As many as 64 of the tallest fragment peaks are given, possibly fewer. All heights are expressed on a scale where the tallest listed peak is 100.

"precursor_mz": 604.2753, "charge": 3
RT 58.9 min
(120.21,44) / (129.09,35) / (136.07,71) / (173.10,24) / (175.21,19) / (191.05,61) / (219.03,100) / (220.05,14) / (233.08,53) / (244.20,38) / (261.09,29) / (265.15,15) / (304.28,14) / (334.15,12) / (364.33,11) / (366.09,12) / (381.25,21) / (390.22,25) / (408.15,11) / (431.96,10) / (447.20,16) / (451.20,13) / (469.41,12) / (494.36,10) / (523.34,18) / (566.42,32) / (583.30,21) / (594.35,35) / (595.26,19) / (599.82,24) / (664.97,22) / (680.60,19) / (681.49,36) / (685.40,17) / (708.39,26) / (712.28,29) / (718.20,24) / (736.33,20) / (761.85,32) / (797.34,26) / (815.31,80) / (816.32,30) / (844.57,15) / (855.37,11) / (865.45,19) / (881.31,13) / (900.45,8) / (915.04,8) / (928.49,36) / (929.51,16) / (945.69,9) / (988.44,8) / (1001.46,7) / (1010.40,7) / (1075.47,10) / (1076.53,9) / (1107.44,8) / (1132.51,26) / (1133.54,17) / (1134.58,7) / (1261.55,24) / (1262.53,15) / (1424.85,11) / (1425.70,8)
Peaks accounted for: 120.21 [imm F]; 129.09 [y1-H2O]; 136.07 [imm Y]; 191.05 [a2]; 219.03 [b2]; 244.20 [y2]; 381.25 [y3]; 408.15 [y7²⁺]; 583.30 [y5]; 712.28 [y6]; 736.33 [b7]; 797.34 [y7-H2O or y14²⁺]; 815.31 [y7]; 816.32 [y7 isotope]; 928.49 [y8]; 929.51 [y8 isotope]; 1075.47 [y9]; 1132.51 [y10]; 1133.54 [y10 isotope]; 1261.55 [y11]; 1262.53 [y11 isotope]
Peptide call: FAAPYEGFICESDHPK
Match confidence: 0.99
Calculated monoisotopic mass: 1809.8032 Da
Error: +0.5 ppm
Intensity explained: 50%
Bonds covered: 10 of 15
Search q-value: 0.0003
From protein: Cadherin-11 (Cdh11, P55288)
Position in protein: 488-503

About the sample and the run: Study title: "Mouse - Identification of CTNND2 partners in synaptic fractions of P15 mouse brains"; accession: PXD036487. In terms of species, the sample is from Mus musculus. Experimental condition: strain: Swiss; material: brain synaptic membrane fraction; time: postnatal day 15. Digestion was done with trypsin. The instrument in this experiment was Orbitrap Fusion; ions were fragmented by HCD. Fragment m/z values are accurate only to about 0.5.